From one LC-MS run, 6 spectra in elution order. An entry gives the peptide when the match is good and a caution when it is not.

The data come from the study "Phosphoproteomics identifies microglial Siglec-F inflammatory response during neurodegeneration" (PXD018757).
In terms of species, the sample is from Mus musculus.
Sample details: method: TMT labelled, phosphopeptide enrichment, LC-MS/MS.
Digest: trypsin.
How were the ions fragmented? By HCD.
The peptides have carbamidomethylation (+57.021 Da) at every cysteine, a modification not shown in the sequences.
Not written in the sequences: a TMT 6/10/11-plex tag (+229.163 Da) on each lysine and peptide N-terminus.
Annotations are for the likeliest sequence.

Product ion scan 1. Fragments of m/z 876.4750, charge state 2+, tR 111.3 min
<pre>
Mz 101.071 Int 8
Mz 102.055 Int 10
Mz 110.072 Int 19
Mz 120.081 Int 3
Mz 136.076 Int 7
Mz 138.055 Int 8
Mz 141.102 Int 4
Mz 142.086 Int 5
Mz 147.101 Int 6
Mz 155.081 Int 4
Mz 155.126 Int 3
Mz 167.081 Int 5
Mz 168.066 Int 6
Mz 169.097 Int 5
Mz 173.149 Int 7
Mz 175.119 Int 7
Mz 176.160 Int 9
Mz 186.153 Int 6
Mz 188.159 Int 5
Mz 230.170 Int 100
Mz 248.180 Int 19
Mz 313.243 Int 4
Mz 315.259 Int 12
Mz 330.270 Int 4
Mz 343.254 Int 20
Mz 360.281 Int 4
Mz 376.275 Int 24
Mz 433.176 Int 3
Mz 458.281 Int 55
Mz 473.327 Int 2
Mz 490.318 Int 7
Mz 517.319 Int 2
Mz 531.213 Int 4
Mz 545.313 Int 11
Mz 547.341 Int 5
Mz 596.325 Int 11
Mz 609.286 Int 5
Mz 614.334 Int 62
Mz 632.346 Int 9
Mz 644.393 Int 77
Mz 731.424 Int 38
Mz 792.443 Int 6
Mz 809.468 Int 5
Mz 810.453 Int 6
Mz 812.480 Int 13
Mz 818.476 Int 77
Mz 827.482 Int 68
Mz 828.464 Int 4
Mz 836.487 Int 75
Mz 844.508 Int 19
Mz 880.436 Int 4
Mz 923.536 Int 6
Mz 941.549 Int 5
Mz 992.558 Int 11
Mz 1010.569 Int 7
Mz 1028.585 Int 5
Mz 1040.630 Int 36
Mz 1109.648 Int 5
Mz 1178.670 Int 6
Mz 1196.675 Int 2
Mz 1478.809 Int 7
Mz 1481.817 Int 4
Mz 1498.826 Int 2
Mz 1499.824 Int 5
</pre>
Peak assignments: 155.081 internal-PG; 230.170 whole tag; 315.259 a1; 343.254 b1; 376.275 y1; 458.281 b2; 490.318 y2; 517.319 a3; 545.313 b3; 547.341 y3; 614.334 b4-H3PO4; 644.393 y4; 731.424 y5; 810.453 b6-H3PO4; 827.482 parent-H3PO4 2+; 844.508 y6; 923.536 b7-H3PO4; 1010.569 b8-H3PO4; 1040.630 y8; 1109.648 y9-H3PO4; 1196.675 y10-H3PO4
Possible identities: {"LDSS(+79.97)PVLSPGNK": "99%"}
Error: +4.7 ppm; Cleavages seen: 10 of 11; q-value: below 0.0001

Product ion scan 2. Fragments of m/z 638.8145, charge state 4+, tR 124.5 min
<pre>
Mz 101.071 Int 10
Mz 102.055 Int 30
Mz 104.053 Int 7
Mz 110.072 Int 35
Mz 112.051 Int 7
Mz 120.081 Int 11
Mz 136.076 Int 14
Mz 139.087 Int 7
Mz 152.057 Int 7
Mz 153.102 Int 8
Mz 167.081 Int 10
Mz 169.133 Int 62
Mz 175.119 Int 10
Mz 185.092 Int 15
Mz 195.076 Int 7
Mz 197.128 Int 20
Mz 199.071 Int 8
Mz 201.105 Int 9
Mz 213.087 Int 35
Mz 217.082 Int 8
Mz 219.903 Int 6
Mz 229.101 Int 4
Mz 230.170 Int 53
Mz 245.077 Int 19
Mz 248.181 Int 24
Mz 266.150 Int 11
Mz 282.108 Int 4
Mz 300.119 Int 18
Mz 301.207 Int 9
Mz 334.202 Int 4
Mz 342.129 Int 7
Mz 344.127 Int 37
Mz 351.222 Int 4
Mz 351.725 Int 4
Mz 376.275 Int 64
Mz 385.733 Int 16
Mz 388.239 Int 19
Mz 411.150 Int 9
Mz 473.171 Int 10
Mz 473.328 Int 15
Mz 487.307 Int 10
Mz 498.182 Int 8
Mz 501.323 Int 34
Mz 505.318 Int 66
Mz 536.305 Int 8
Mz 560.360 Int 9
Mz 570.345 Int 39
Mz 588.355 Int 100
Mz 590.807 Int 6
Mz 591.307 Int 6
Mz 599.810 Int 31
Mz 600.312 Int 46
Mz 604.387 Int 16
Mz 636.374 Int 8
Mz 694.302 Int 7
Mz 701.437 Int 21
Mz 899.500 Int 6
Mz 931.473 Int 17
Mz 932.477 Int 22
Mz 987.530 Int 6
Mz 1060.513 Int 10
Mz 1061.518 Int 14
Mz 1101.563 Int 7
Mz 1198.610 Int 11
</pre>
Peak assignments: 102.055 immonium E; 104.053 immonium M; 167.081 internal-SP-H2O; 169.133 internal-PV-CO; 185.092 internal-SP; 197.128 internal-PV; 199.071 internal-SE-H2O; 201.105 internal-PM-CO; 213.087 internal-PD; 217.082 internal-SE; 229.101 internal-PM; 230.170 whole tag; 245.077 internal-DE; 282.108 internal-PDS-H2O; 300.119 internal-PDS; 301.207 b1; 342.129 internal-DEP; 344.127 internal-PMD; 351.222 y4 2+; 376.275 y1; 385.733 y5-H3PO4 2+; 388.239 b2; 473.171 internal-PMDE; 473.328 a3; 487.307 y2-H2O; 501.323 b3; 505.318 y2; 560.360 a4; 570.345 b4-H2O; 588.355 b4; 599.810 y9-H3PO4 2+; 604.387 y3; 701.437 y4; 899.500 y6-H3PO4; 931.473 b7; 1060.513 b8; 1101.563 y8-H3PO4; 1198.610 y9-H3PO4
Possible identities: {"ASLSPMDEPVPDSES(+79.97)PVEK": "95%"}
Error: +4.6 ppm; Cleavages seen: 10 of 18

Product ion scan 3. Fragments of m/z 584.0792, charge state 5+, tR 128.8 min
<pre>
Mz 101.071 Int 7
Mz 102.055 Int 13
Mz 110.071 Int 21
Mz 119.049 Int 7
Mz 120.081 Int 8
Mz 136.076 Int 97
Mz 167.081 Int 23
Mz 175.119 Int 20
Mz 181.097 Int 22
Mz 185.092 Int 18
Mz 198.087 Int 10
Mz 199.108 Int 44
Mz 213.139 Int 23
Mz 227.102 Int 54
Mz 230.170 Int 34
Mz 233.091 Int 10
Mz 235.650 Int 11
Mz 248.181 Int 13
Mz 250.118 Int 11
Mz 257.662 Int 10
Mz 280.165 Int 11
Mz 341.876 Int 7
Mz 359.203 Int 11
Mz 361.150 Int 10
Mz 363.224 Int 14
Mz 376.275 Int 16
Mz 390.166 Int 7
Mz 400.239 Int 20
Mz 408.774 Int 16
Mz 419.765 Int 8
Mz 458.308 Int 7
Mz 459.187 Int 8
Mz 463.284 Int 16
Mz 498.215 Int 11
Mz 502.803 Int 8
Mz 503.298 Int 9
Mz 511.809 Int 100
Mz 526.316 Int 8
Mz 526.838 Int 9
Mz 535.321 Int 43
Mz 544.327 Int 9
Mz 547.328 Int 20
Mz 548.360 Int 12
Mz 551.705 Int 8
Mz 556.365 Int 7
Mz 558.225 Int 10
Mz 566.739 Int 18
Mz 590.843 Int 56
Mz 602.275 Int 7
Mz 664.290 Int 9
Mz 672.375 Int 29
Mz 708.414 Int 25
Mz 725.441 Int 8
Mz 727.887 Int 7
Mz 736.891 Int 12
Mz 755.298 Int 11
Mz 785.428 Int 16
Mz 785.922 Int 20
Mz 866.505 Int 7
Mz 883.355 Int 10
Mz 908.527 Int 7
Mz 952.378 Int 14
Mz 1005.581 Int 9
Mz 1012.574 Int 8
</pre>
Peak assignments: 101.071 immonium Q; 102.055 immonium E; 136.076 immonium Y; 167.081 internal-PS-H2O; 175.119 y1; 181.097 internal-PT-H2O; 185.092 internal-PS; 199.108 internal-PT; 227.102 internal-PE; 230.170 whole tag; 359.203 y3; 363.224 y6 2+; 390.166 internal-PEY; 400.239 b2-H3PO4; 419.765 y7 2+; 463.284 y8 2+; 498.215 b2; 502.803 y9-H2O 2+; 503.298 y9-NH3 2+; 511.809 y9 2+; 547.328 y10 2+; 590.843 y11 2+; 672.375 y12 2+; 708.414 y6-NH3; 725.441 y6; 727.887 y13-H2O 2+; 736.891 y13 2+; 755.298 b4; 785.428 y14 2+; 785.922 y14 2+ 13C; 883.355 b5; 908.527 y8-NH3; 952.378 b6-H3PO4; 1005.581 y9-NH3
Possible identities: {"TS(+79.97)PCQS(+79.97)PTVPEYSAPSLPIRPSR": "75%", "T(+79.97)SPCQS(+79.97)PTVPEYSAPSLPIRPSR": "20%"}
Localization is not certain.

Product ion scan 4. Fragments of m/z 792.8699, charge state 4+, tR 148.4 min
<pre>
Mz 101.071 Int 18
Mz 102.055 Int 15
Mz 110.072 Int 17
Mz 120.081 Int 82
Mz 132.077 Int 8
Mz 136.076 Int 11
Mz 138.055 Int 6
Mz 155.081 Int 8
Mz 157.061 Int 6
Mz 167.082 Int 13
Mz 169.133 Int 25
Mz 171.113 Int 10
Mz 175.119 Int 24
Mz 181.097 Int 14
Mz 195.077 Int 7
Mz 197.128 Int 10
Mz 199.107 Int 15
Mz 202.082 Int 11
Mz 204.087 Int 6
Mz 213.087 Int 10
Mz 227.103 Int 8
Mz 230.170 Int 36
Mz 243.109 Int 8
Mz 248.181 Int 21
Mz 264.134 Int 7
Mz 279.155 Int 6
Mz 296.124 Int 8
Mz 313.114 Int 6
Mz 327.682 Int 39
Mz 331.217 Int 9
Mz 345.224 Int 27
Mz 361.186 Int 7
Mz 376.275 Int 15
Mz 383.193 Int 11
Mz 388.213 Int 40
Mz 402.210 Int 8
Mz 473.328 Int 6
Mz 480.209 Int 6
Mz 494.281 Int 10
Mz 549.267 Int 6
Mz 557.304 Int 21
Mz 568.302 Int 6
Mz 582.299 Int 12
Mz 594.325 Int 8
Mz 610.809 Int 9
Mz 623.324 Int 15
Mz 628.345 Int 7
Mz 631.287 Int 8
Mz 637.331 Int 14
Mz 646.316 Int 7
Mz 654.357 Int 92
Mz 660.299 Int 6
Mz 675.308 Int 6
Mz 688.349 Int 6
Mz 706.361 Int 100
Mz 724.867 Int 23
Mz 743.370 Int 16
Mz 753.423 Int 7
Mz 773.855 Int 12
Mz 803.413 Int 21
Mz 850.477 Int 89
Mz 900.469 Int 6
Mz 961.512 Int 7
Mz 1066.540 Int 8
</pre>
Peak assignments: 101.071 immonium Q; 102.055 immonium E; 120.081 immonium F; 136.076 immonium Y; 155.081 internal-PG; 169.133 internal-PV-CO; 171.113 internal-GL; 175.119 y1; 181.097 internal-PT-H2O; 197.128 internal-PV; 199.107 internal-PT; 202.082 internal-SN; 213.087 internal-DP; 230.170 whole tag; 243.109 internal-NQ; 279.155 y5 2+; 327.682 y6 2+; 331.217 b1; 345.224 y3; 383.193 internal-PGLD; 494.281 b2; 557.304 y5; 623.324 b3; 637.331 y6-NH3; 654.357 y6; 675.308 internal-PTFSNQ; 706.361 b4-H3PO4; 753.423 y7; 803.413 b5-H3PO4; 850.477 y8; 900.469 b6-H3PO4; 961.512 y9-NH3
Possible identities: {"TYET(+79.97)PPPS(+79.97)PGLDPTFSNQPVPPDAVR": "90%"}
Error: +1.5 ppm; Cleavages seen: 9 of 25

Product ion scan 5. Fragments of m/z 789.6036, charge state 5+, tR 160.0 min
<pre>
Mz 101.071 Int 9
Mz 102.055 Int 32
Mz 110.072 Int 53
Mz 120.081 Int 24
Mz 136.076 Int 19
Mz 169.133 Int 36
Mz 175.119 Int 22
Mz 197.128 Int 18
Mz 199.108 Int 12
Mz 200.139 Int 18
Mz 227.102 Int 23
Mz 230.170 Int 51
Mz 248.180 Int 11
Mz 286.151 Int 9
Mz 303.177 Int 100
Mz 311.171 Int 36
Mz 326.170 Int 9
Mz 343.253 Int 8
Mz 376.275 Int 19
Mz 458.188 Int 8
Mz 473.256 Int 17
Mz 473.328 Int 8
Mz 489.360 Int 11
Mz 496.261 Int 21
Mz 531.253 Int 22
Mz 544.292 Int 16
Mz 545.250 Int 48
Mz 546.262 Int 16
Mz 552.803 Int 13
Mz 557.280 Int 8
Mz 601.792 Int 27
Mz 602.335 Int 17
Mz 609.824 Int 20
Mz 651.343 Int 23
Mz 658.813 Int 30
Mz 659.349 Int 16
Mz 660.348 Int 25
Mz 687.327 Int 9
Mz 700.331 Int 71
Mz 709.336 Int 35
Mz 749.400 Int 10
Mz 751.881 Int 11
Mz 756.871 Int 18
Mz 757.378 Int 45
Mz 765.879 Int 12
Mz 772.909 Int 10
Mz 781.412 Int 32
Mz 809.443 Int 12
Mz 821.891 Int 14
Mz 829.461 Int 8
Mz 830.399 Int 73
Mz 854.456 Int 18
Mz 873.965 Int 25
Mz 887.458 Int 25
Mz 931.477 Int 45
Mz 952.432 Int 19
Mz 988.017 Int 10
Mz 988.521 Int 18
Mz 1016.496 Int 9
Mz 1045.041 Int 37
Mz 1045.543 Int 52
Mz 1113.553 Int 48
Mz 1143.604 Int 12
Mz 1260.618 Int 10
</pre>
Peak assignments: 101.071 immonium Q; 102.055 immonium E; 110.072 immonium H; 120.081 immonium F; 169.133 internal-PV-CO; 175.119 y1; 197.128 internal-PV; 199.108 internal-EP-CO; 227.102 internal-EP; 230.170 whole tag; 286.151 y2-NH3; 303.177 y2; 311.171 internal-PNV; 326.170 internal-EPV; 473.256 b3-H3PO4; 496.261 b8-H3PO4 2+; 544.292 b4-H3PO4; 545.250 b8 2+; 546.262 y4; 552.803 b9-H3PO4 2+; 557.280 y9 2+; 601.792 b9 2+; 602.335 internal-DEK; 609.824 b10-H3PO4 2+; 658.813 b10 2+; 659.349 y5; 660.348 b11-H3PO4 2+; 700.331 b11-H2O 2+; 709.336 b11 2+; 749.400 internal-DEKF; 756.871 b12-H2O 2+; 765.879 b12 2+; 781.412 b13-H3PO4 2+; 809.443 y11 2+; 821.891 b13-NH3 2+; 830.399 b13 2+; 854.456 b7-H3PO4; 873.965 y12 2+; 887.458 y7; 931.477 y13 2+; 952.432 b7; 988.017 y14 2+; 988.521 y14 2+ 13C; 1016.496 y8; 1045.041 y15 2+; 1045.543 y15 2+ 13C; 1113.553 y9; 1260.618 y10
Possible identities: {"SSS(+79.97)APNVHINTIEPVNIDEKFPEVELQDQR": "40%", "S(+79.97)SSAPNVHINTIEPVNIDEKFPEVELQDQR": "30%", "SS(+79.97)SAPNVHINTIEPVNIDEKFPEVELQDQR": "25%"}
Localization is not certain.

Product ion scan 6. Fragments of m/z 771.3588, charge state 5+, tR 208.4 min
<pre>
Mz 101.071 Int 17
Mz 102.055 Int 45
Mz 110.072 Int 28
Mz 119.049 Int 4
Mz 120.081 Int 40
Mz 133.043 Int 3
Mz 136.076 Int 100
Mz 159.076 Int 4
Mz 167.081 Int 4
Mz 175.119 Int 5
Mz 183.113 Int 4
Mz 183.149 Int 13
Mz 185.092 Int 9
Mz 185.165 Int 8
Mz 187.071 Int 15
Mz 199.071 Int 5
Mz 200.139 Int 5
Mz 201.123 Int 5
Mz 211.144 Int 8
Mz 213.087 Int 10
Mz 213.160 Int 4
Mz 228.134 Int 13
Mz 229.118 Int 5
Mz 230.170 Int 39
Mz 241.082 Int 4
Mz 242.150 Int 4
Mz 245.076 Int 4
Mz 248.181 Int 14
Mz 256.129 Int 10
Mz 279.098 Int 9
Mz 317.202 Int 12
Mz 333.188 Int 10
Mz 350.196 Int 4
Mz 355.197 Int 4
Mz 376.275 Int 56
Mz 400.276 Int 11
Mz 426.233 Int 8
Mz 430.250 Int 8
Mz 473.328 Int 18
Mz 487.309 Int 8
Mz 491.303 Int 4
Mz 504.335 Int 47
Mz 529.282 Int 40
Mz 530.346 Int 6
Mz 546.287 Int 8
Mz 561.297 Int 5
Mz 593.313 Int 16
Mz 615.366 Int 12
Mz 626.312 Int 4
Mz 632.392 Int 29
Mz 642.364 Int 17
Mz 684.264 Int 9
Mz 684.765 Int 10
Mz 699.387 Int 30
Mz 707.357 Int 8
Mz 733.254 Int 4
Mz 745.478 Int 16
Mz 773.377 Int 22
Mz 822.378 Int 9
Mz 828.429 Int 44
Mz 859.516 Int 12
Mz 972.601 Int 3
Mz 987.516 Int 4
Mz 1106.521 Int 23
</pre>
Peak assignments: 101.071 immonium Q; 102.055 immonium E; 136.076 immonium Y; 159.076 internal-GE-CO; 183.149 internal-PL-CO; 185.092 internal-PD-CO; 185.165 internal-LV-CO; 187.071 internal-GE; 200.139 internal-LN-CO; 201.123 internal-DL-CO; 211.144 internal-PL; 213.087 internal-PD; 213.160 internal-LV; 228.134 internal-LN; 229.118 internal-DL; 230.170 whole tag; 242.150 internal-LQ; 245.076 internal-DE; 279.098 internal-YD; 317.202 b1; 376.275 y1; 487.309 y2-NH3; 504.335 y2; 529.282 b3; 615.366 y3-NH3; 626.312 internal-PLTQAD; 632.392 y3; 642.364 b4; 699.387 b5; 745.478 y4; 828.429 b6; 859.516 y5; 972.601 y6; 1106.521 b8
Possible identities: {"SPDLGEYDPLTQADS(+79.97)DES(+79.97)EDDLVLNLQQK": "55%", "SPDLGEYDPLT(+79.97)QADS(+79.97)DESEDDLVLNLQQK": "20%", "SPDLGEYDPLT(+79.97)QADSDES(+79.97)EDDLVLNLQQK": "15%"}
Localization is not certain.